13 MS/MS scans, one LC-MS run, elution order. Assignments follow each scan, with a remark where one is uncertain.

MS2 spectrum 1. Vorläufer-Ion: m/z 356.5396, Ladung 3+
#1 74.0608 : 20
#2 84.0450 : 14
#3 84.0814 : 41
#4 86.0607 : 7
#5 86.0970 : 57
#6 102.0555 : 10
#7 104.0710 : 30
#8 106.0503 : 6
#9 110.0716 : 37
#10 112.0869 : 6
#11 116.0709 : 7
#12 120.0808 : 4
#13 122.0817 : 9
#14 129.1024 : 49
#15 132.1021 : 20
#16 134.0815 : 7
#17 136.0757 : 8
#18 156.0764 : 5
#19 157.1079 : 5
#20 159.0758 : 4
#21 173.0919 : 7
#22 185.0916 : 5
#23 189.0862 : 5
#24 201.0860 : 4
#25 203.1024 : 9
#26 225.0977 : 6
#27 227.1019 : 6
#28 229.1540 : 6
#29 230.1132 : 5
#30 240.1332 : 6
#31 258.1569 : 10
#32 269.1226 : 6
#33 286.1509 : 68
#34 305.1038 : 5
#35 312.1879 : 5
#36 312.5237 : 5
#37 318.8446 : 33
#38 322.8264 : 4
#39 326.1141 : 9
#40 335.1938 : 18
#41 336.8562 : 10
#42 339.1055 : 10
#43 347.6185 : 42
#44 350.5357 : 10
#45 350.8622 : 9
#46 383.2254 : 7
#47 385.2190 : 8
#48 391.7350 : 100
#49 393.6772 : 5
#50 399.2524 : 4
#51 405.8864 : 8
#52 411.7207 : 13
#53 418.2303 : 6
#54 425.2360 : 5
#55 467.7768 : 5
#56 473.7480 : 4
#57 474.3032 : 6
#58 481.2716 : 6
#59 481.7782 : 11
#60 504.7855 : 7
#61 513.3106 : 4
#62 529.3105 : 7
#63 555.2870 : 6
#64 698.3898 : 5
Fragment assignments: 106.0503 = y1 +S | 555.2870 = y5 | 391.7350 = y7++ +VK | 286.1509 = b2 +RE | 385.2190 = b3 +V | 513.3106 = b4 +K | 481.7782 = b8++ | 225.0977 = y2-H2O | 269.1226 = b2-NH3 | 258.1569 = a2 | 350.5357 = precursor-H2O+++ | 350.8622 = precursor-NH3+++ | 84.0450 = imm(E-H2O) | 84.0814 = imm(K-NH3) | 86.0970 = imm(L/I) | 102.0555 = imm(E) | 110.0716 = imm(H) | 112.0869 = imm(R-NH3)
ID: REVKAQIHS (very low, 15%) or REPRGSRPL (very low, 10%)
The fragments do not clearly separate these candidates.

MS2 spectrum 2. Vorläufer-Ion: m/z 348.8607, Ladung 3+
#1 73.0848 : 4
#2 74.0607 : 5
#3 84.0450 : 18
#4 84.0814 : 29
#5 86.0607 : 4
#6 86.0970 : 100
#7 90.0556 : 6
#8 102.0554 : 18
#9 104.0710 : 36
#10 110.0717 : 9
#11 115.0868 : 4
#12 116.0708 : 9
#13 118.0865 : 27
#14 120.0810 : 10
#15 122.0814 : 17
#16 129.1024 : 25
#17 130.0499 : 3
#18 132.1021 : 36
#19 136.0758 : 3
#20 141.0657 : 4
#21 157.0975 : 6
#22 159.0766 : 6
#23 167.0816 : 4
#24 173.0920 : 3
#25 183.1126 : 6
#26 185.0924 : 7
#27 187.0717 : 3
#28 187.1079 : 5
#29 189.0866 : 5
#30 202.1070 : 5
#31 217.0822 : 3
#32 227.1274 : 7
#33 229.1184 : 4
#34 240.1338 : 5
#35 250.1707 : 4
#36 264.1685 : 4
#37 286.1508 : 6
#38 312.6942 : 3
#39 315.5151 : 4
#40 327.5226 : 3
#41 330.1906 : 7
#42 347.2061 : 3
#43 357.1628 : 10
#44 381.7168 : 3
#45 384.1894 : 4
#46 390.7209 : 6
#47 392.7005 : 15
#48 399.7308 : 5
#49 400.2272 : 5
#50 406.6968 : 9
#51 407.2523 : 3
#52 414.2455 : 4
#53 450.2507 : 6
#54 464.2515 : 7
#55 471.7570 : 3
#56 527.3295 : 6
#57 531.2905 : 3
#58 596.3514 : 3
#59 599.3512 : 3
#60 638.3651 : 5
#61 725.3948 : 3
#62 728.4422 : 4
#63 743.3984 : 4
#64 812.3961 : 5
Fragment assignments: 118.0865 = y1 +V | 286.1508 = b2 +RE | 414.2455 = b3 +K | 527.3295 = b4 +L | 264.1685 = b4++ | 312.6942 = b5++ +P | 399.7308 = b7++ +SS | 464.2515 = b8++ +E | 229.1184 = y2-H2O | 347.2061 = b6-H2O++ | 390.7209 = b7-H2O++ | 84.0450 = imm(E-H2O) | 84.0814 = imm(K-NH3) | 86.0970 = imm(L/I) | 102.0554 = imm(E)
ID: REKLPSSEV (very high, 99%)
Elemental formula: C44H77N13O16 | Share of listed intensity explained: 41% | Stretches of unproven order: R1-E2

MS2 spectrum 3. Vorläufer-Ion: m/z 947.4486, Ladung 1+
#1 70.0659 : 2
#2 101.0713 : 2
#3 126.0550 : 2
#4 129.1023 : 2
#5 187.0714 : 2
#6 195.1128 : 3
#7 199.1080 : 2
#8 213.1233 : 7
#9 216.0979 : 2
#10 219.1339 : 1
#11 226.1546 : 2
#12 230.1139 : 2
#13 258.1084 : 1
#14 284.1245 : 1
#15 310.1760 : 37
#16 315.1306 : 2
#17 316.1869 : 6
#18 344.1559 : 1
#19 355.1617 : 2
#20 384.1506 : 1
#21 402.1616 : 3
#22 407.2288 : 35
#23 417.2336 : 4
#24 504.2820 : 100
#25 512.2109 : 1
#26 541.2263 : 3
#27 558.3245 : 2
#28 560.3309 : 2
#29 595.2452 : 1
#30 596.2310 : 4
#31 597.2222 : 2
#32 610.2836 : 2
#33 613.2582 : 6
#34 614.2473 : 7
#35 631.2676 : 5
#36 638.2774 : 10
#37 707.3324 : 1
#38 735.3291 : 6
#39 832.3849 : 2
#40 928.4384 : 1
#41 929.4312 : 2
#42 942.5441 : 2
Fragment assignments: 213.1233 = y2 +PP | 310.1760 = y3 +P | 407.2288 = y4 +P | 504.2820 = y5 +P | 187.0714 = b2 +GE | 315.1306 = b3 +Q | 541.2263 = b5 +EP | 638.2774 = b6 +P | 735.3291 = b7 +P | 832.3849 = b8 +P | 195.1128 = y2-H2O | 610.2836 = a6 | 707.3324 = a7 | 929.4312 = precursor-H2O | 230.1139 = EQ-CO internal | 258.1084 = EQ internal | 355.1617 = QEP internal | 70.0659 = imm(P) | 101.0713 = imm(Q)
ID: GEQEPPPPP (very high, 99%)
Elemental formula: C42H62N10O15 | Share of listed intensity explained: 79% | Stretches of unproven order: G1-E2

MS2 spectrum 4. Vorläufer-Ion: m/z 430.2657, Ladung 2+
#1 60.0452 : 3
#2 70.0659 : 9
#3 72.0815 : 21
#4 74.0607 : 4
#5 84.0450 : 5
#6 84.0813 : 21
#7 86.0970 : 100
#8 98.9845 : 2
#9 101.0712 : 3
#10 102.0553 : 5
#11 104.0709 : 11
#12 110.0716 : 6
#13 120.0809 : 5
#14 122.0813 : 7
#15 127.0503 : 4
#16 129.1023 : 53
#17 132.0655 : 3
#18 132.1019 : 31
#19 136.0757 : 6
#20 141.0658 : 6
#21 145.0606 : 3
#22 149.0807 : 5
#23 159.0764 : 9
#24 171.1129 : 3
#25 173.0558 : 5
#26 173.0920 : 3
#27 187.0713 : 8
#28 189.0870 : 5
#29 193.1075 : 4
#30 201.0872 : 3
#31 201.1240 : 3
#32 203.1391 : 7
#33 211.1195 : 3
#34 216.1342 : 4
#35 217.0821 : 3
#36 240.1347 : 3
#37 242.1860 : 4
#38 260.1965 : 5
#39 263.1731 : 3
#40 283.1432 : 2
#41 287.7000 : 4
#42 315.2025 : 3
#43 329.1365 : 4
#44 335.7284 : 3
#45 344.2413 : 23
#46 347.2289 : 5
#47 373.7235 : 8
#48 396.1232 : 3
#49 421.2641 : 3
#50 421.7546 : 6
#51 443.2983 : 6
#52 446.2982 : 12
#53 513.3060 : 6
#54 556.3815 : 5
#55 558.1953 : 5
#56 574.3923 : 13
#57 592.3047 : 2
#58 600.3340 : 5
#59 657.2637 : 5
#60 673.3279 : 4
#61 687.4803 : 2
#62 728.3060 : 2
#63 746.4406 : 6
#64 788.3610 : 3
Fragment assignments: 132.1019 = y1 +L | 260.1965 = y2 +K | 347.2289 = y3 +S | 446.2982 = y4 +V | 574.3923 = y5 +K | 287.7000 = y5++ | 687.4803 = y6 +I | 344.2413 = y6++ | 173.0558 = b2 +GD | 513.3060 = b5 +IKV | 600.3340 = b6 +S | 242.1860 = y2-H2O | 556.3815 = y5-H2O | 335.7284 = y6-NH3++ | 145.0606 = a2 | 421.2641 = precursor-H2O++ | 421.7546 = precursor-NH3++ | 216.1342 = SK internal | 315.2025 = KVS internal | 443.2983 = KVSK internal | 60.0452 = imm(S) | 72.0815 = imm(V) | 84.0813 = imm(K-NH3) | 86.0970 = imm(L/I)
ID: GDIKVSKL (very high, 99%)
Elemental formula: C38H70N10O12 | Share of listed intensity explained: 56% | Stretches of unproven order: G1-D2

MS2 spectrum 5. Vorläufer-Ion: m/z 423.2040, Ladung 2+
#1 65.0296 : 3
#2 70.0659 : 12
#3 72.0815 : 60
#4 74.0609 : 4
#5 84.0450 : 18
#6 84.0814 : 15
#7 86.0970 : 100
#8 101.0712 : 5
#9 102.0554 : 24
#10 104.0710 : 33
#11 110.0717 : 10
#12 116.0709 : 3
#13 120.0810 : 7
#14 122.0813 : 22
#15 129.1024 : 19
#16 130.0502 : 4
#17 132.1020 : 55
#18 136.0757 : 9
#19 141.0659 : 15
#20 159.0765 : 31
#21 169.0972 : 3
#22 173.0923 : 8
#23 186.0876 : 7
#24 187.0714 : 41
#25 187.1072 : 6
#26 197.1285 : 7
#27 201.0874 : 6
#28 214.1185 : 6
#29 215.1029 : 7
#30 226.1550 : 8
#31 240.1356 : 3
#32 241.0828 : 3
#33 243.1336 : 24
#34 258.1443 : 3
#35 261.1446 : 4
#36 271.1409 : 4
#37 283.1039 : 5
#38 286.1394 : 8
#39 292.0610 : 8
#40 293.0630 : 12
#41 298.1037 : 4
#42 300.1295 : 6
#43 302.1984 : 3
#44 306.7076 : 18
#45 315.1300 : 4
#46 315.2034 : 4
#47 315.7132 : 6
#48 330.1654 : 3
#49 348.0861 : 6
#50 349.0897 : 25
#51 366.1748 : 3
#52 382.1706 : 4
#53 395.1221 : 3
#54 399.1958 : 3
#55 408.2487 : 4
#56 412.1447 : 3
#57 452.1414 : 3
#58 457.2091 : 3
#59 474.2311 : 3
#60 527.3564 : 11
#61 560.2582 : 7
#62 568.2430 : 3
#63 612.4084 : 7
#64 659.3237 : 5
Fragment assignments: 132.1020 = y1 +L | 261.1446 = y2 +E | 187.0714 = b2 +GE | 286.1394 = b3 +V | 457.2091 = b5 +NG | 243.1336 = y2-H2O | 382.1706 = b4-H2O | 568.2430 = b6-NH3 | 159.0765 = a2 | 258.1443 = a3 | 186.0876 = GQ internal | 214.1185 = VN internal | 271.1409 = VNG internal | 300.1295 = NGQ internal | 315.1300 = GQE internal | 399.1958 = VNGQ internal | 72.0815 = imm(V) | 84.0450 = imm(E-H2O) | 86.0970 = imm(L/I) | 101.0712 = imm(Q) | 102.0554 = imm(E)
ID: GEVNGQEL (high, 95%)
Elemental formula: C34H56N10O15 | Share of listed intensity explained: 54% | Stretches of unproven order: G1-E2, N4-G5

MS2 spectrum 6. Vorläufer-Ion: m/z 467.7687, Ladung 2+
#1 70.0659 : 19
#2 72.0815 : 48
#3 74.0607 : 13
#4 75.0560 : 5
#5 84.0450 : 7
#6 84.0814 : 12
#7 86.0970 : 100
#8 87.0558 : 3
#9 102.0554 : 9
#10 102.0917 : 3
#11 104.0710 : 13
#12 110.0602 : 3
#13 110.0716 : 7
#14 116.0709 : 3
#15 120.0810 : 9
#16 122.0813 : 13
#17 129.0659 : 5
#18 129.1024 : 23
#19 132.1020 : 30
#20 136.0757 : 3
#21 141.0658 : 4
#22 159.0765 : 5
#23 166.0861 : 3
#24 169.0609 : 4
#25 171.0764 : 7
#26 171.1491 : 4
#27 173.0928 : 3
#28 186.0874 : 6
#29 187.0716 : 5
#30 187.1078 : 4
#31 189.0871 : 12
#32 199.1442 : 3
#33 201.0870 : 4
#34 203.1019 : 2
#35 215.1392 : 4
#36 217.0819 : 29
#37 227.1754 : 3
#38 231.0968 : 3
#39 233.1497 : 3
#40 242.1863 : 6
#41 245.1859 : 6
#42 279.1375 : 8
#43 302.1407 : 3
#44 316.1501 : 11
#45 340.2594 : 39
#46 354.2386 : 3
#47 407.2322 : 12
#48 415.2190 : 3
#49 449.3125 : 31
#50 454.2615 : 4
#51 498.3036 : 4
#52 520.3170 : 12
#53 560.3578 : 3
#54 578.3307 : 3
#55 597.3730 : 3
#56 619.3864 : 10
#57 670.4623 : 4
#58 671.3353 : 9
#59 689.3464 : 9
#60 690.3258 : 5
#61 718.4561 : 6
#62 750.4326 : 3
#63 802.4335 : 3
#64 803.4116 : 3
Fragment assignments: 132.1020 = y1 +L | 279.1375 = y2 +M[Oxidation] | 407.2322 = y3 +K | 520.3170 = y4 +I | 619.3864 = y5 +V | 718.4561 = y6 +V | 217.0819 = b2 +TD | 316.1501 = b3 +V | 415.2190 = b4 +V | 215.1392 = y2-CH4SO | 74.0607 = a1 | 189.0871 = a2 | 171.1491 = VV-CO internal | 199.1442 = VV internal | 242.1863 = IK internal | 72.0815 = imm(V) | 84.0814 = imm(K-NH3) | 86.0970 = imm(L/I)
ID: TDVVIKM[Oxidation]L (very high, 99%)
Elemental formula: C41H75N9O13S | Share of listed intensity explained: 50% | Stretches of unproven order: T1-D2

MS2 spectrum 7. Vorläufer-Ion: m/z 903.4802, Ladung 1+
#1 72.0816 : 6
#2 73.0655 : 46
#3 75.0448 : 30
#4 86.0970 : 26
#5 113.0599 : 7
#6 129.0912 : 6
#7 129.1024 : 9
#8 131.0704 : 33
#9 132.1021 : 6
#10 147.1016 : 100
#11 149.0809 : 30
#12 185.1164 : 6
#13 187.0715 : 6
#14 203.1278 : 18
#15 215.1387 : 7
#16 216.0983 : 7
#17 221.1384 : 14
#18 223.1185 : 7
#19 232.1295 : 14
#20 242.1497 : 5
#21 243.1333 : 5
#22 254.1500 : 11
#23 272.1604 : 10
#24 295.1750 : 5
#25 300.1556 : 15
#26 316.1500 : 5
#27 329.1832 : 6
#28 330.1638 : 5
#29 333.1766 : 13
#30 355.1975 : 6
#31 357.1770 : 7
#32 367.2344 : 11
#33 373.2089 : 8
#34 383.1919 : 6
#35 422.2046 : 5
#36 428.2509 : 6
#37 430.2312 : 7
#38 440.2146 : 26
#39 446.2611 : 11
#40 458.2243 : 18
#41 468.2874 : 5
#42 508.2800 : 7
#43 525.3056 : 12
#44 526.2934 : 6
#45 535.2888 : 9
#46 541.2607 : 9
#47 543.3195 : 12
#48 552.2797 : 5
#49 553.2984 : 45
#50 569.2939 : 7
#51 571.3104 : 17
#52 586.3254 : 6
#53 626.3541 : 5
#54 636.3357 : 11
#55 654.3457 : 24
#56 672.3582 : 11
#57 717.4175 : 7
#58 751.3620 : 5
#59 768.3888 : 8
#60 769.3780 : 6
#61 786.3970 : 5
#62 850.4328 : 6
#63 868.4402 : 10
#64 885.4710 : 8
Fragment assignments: 232.1295 = y2 +NV | 333.1766 = y3 +T | 446.2611 = y4 +L | 717.4175 = y7 +LGT | 187.0715 = b2 +GE | 300.1556 = b3 +L | 357.1770 = b4 +G | 458.2243 = b5 +T | 571.3104 = b6 +L | 672.3582 = b7 +T | 786.3970 = b8 +N | 428.2509 = y4-H2O | 586.3254 = y6-H2O | 440.2146 = b5-H2O | 553.2984 = b6-H2O | 654.3457 = b7-H2O | 768.3888 = b8-H2O | 769.3780 = b8-NH3 | 272.1604 = a3 | 329.1832 = a4 | 430.2312 = a5 | 885.4710 = precursor-H2O | 373.2089 = GTLT internal | 72.0816 = imm(V) | 86.0970 = imm(L/I)
ID: GELGTLTNV (very high, 99%)
Elemental formula: C38H66N10O15 | Share of listed intensity explained: 39% | Stretches of unproven order: G1-E2

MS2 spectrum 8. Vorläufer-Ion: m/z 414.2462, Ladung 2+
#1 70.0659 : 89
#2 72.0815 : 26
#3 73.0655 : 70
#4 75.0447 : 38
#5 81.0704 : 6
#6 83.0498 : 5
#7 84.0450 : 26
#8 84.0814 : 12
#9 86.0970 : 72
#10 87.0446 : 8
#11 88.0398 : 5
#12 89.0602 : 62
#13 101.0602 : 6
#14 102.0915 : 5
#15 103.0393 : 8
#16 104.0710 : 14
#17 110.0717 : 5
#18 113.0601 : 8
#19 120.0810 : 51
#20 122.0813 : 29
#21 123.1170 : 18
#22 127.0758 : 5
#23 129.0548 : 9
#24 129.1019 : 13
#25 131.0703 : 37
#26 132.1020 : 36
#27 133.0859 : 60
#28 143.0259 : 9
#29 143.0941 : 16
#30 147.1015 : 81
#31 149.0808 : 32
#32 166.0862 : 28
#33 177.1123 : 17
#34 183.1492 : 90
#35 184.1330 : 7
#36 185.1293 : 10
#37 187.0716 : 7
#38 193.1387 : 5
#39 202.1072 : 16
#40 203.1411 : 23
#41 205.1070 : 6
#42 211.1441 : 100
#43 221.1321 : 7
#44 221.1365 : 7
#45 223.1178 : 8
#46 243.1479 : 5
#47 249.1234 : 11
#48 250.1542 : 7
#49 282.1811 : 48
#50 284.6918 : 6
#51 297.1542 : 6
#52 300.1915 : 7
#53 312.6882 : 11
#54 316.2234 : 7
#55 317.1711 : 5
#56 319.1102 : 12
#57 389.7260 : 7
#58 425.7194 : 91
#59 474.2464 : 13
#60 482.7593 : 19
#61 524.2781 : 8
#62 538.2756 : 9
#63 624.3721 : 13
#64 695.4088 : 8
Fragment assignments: nothing assigned
ID: no confident match

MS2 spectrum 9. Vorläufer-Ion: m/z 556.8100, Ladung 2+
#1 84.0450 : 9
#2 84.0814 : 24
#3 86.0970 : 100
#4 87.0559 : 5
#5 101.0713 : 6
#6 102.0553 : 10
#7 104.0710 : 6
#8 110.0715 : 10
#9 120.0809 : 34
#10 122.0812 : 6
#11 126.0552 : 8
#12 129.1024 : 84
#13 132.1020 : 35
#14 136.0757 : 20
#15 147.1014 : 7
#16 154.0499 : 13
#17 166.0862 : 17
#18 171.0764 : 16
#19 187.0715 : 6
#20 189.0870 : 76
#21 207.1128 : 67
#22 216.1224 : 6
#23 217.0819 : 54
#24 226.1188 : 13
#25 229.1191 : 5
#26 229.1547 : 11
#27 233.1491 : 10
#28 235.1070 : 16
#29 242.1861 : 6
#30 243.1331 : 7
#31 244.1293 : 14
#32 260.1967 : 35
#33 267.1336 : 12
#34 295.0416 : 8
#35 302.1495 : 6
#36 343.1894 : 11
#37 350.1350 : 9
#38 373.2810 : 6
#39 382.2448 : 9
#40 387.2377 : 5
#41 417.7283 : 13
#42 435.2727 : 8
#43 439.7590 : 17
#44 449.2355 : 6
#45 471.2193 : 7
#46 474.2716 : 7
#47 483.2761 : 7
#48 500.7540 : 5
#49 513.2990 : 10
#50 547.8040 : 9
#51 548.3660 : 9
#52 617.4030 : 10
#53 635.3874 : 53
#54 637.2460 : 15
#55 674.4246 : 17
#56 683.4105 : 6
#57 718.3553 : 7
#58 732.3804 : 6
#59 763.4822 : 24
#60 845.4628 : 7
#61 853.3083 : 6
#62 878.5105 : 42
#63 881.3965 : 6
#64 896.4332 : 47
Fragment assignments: 166.0862 = y1 +F | 435.2727 = y3 +RI | 635.3874 = y5 +SI | 763.4822 = y6 +K | 382.2448 = y6++ | 878.5105 = y7 +D | 439.7590 = y7++ | 513.2990 = y8++ +F | 235.1070 = b2 +SF | 350.1350 = b3 +D | 417.7283 = b7++ | 474.2716 = b8++ +I | 207.1128 = a2 | 547.8040 = precursor-H2O++ | 84.0814 = imm(K-NH3) | 86.0970 = imm(L/I) | 120.0809 = imm(F)
ID: SFDKSIRIF (very high, 99%)
Elemental formula: C52H81N13O14 | Share of listed intensity explained: 40% | Stretches of unproven order: S5-I6

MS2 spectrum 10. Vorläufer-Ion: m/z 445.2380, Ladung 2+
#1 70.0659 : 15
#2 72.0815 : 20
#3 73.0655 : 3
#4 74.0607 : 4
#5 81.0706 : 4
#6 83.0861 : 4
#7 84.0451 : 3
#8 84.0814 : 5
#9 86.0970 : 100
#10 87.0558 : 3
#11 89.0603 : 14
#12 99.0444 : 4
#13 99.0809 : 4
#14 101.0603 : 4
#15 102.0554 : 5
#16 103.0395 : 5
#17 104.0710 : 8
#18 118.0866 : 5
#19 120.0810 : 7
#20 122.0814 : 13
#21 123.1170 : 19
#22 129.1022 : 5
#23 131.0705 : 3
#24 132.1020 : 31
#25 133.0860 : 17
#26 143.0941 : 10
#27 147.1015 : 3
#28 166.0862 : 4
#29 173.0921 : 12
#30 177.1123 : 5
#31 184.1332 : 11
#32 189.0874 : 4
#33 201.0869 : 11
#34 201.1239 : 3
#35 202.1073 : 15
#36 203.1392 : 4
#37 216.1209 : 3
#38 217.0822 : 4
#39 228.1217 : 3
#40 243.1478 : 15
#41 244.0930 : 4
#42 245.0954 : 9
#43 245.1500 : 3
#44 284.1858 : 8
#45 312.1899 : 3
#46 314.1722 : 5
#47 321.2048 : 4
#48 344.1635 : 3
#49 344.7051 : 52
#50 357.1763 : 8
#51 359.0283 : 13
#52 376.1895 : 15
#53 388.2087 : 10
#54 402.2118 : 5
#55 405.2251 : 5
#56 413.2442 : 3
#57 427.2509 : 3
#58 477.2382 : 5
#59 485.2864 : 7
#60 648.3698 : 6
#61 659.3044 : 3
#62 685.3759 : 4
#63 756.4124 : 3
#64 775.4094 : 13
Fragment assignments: 132.1020 = y1 +L | 376.1895 = y3 +PM[Oxidation] | 477.2382 = y4 +T | 201.0869 = b2 +AE | 314.1722 = b3 +L | 413.2442 = b4 +V | 312.1899 = y3-CH4SO | 173.0921 = a2 | 70.0659 = imm(P) | 72.0815 = imm(V) | 74.0607 = imm(T) | 84.0451 = imm(E-H2O) | 86.0970 = imm(L/I) | 102.0554 = imm(E)
ID: AELVTPM[Oxidation]L (high, 95%)
Elemental formula: C39H68N8O13S | Share of listed intensity explained: 38% | Stretches of unproven order: A1-E2, P6-M7

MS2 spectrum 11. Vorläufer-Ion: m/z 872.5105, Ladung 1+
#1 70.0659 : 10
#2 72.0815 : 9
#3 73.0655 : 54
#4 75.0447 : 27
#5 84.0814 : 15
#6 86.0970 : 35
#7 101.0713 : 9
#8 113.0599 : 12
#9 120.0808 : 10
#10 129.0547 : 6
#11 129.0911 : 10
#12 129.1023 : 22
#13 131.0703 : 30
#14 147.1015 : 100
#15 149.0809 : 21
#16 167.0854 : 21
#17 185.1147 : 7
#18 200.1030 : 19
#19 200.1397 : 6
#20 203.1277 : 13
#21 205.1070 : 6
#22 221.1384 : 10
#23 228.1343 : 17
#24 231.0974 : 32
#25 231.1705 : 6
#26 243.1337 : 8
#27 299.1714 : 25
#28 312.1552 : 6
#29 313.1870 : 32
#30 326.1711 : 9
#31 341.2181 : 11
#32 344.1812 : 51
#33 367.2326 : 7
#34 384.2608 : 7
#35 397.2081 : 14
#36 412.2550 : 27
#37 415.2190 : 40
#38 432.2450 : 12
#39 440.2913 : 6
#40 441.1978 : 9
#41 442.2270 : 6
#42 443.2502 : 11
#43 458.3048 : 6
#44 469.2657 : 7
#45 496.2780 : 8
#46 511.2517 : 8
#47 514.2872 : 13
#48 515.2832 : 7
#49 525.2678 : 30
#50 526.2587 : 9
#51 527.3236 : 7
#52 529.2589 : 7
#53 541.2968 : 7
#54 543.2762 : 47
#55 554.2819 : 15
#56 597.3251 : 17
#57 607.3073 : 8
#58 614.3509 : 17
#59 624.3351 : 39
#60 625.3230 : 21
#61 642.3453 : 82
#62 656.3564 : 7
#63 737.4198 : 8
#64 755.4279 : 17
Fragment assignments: 231.1705 = y2 +IV | 231.0974 = b2 +TE | 344.1812 = b3 +L | 415.2190 = b4 +A | 543.2762 = b5 +Q | 642.3453 = b6 +V | 755.4279 = b7 +I | 397.2081 = b4-H2O | 525.2678 = b5-H2O | 624.3351 = b6-H2O | 625.3230 = b6-NH3 | 737.4198 = b7-H2O | 515.2832 = a5 | 614.3509 = a6 | 299.1714 = AQV internal | 313.1870 = LAQ internal | 341.2181 = QVI internal | 412.2550 = LAQV internal | 442.2270 = ELAQ internal | 72.0815 = imm(V) | 86.0970 = imm(L/I) | 101.0713 = imm(Q)
ID: TELAQVIV (high, 95%)
Elemental formula: C39H69N9O13 | Share of listed intensity explained: 48% | Stretches of unproven order: T1-E2

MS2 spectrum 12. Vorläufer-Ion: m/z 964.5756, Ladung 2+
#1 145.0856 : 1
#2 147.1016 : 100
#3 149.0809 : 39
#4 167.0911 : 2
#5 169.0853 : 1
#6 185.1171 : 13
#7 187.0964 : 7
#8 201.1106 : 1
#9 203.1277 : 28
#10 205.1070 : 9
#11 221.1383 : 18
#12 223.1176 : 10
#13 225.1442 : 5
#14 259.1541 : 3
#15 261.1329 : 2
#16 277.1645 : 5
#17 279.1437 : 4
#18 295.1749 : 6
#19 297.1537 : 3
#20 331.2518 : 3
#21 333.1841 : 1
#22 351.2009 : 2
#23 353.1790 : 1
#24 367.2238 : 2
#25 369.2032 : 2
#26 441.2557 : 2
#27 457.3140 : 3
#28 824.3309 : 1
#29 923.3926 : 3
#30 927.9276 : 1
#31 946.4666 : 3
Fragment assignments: nothing assigned
ID: unassigned

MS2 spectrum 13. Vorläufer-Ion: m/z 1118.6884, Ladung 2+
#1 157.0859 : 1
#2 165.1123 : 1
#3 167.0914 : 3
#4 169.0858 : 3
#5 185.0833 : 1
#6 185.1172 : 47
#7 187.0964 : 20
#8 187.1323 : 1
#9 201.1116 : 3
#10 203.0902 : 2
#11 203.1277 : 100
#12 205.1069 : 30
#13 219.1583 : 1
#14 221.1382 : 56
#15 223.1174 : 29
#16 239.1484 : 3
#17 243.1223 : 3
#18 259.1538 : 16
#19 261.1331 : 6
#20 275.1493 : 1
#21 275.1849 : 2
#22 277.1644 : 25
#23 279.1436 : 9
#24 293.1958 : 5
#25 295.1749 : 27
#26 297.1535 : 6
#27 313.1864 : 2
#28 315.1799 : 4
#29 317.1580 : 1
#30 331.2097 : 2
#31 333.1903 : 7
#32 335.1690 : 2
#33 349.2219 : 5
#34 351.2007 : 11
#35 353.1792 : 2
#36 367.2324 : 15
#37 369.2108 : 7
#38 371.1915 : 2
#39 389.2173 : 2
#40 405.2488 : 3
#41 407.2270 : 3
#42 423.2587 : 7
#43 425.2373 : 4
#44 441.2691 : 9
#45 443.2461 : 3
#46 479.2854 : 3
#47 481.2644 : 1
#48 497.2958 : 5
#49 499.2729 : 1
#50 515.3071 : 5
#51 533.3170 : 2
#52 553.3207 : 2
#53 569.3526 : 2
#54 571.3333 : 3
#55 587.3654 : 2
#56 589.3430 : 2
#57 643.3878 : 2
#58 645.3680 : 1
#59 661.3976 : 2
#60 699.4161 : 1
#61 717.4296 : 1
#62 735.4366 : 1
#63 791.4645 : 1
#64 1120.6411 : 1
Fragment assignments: nothing assigned
ID: none found

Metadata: This sample is of Homo sapiens origin. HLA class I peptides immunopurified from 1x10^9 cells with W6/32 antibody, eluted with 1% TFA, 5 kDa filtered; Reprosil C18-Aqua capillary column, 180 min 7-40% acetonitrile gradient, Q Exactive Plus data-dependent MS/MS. Digestion enzyme: none used. Frag. method: HCD.